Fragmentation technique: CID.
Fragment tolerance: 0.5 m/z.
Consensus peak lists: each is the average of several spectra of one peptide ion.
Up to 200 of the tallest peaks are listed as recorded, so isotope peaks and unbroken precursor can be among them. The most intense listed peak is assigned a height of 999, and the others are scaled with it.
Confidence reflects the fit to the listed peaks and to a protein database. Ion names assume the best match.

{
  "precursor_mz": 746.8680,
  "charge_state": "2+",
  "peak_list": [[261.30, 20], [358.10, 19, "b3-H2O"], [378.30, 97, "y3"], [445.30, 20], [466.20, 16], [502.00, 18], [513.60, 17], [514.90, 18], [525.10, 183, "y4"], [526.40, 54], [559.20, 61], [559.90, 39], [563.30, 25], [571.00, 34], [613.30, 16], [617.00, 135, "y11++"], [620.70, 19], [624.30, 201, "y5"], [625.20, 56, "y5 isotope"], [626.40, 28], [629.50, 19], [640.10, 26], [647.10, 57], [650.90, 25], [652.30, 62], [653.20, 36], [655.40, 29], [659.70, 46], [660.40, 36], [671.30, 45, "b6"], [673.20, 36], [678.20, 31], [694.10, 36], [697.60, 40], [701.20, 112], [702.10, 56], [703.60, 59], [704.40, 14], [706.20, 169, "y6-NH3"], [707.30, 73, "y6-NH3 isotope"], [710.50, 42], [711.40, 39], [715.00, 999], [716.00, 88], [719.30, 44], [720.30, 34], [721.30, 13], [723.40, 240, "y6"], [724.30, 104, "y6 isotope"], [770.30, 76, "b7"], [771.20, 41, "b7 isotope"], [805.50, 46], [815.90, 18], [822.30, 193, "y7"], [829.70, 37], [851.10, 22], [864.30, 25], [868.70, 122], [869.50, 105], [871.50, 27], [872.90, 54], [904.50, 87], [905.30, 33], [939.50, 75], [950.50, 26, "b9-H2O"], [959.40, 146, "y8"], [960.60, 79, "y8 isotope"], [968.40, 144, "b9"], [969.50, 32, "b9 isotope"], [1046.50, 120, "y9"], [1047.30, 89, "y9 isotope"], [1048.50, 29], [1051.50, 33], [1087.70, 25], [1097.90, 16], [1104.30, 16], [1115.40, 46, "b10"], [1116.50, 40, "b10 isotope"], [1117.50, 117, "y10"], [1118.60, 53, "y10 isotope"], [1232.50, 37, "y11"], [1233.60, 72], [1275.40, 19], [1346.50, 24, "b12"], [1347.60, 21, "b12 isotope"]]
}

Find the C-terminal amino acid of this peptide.
That is lysine (K).

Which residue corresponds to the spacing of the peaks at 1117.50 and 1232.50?
The peaks are 115.00 apart, matching aspartate (D) with residue mass 115.03.

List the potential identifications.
{"M[Oxidation]LDASHVVVFC[Carbamidomethyl]AK": 0.99}